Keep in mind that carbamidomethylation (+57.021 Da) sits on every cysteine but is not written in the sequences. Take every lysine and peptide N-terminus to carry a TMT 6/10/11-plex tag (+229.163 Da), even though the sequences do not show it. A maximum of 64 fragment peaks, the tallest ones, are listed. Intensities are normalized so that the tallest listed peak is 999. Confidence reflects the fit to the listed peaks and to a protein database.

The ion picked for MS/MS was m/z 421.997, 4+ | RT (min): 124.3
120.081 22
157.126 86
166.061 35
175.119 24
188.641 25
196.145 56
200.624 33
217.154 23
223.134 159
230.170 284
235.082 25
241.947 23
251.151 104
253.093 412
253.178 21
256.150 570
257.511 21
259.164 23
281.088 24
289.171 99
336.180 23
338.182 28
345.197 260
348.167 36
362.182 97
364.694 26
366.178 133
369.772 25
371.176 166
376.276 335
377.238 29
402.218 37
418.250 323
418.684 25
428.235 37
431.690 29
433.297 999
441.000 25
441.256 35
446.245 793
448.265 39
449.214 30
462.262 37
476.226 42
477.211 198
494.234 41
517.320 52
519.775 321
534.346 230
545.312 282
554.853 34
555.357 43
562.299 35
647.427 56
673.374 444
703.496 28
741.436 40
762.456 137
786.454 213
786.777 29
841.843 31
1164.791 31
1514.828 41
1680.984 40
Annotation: y1++ at 188.641, y2++ at 217.154, whole tag at 230.170, IH internal at 251.151, HD internal at 253.093, y3-NH3++ at 259.164, b1 at 345.197, IHD internal at 366.178, y1 at 376.276, a2 at 418.250, b2-H2O at 428.235, y2 at 433.297, y6-H2O++ at 441.256, b2 at 446.245, b6++ at 462.262, QIHD internal at 494.234, a3 at 517.320, b7++ at 519.775, y3 at 534.346, b3 at 545.312, y4 at 647.427, b4 at 673.374, y5 at 762.456, b5 at 786.454
Rank 1: DTVQIHDITGK (99%)
PTMs: only the fixed ones; Theoretical neutral mass: 1683.9561 Da; Share of listed intensity explained: 70%; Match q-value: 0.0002; Protein match: Fibrinogen gamma chain (FGG, P02679)

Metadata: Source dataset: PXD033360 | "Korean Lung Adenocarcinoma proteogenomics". The sample was sourced from Homo sapiens. Sample conditions: material: lung tissue; clinical group: never-smoker lung adenocarcinoma without EGFR or ALK alteration; extract: tryptic peptides, high-pH reversed-phase fraction, global proteome; fraction: 13. Protein cleavage by trypsin. The instrument was Q Exactive, and the fragmentation method was HCD.